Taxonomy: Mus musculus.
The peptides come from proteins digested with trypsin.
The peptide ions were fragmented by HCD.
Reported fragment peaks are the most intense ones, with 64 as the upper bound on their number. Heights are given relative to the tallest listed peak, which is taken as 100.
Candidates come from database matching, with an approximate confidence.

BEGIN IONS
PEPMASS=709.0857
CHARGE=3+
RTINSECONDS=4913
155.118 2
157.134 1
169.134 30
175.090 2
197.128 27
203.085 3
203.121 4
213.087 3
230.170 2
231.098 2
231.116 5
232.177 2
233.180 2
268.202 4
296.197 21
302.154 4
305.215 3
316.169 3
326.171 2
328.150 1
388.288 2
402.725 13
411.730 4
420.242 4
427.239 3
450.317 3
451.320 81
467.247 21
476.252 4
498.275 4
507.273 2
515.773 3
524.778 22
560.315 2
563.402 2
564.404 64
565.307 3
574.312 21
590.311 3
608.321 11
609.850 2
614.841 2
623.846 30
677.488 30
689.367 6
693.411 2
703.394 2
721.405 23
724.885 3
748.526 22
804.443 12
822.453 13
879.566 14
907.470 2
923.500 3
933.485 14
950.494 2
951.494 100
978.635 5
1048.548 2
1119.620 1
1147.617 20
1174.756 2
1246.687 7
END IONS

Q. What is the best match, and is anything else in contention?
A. (+304.21)-DSTLTEPVVMALLK(+304.21) (99%)

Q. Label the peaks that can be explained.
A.
451.320 → y1
564.404 → y2
677.488 → y3
748.526 → y4
879.566 → y5
978.635 → y6
1174.756 → y8
420.242 → b1
507.273 → b2
608.321 → b3
721.405 → b4
822.453 → b5
951.494 → b6
1048.548 → b7
1147.617 → b8
1246.687 → b9
590.311 → b3-H2O
703.394 → b4-H2O
804.443 → b5-H2O
933.485 → b6-H2O
693.411 → a4
923.500 → a6
1119.620 → a8
169.134 → int. PV-CO
175.090 → int. MA-CO
197.128 → int. PV
203.085 → int. MA
203.121 → int. VM-CO
213.087 → int. TE-H2O
231.098 → int. TE
231.116 → int. VM
296.197 → int. PVV
302.154 → int. VMA
316.169 → int. MAL
326.171 → int. EPV
328.150 → int. TEP
427.239 → int. PVVM
498.275 → int. PVVMA
305.215 → cleaved tag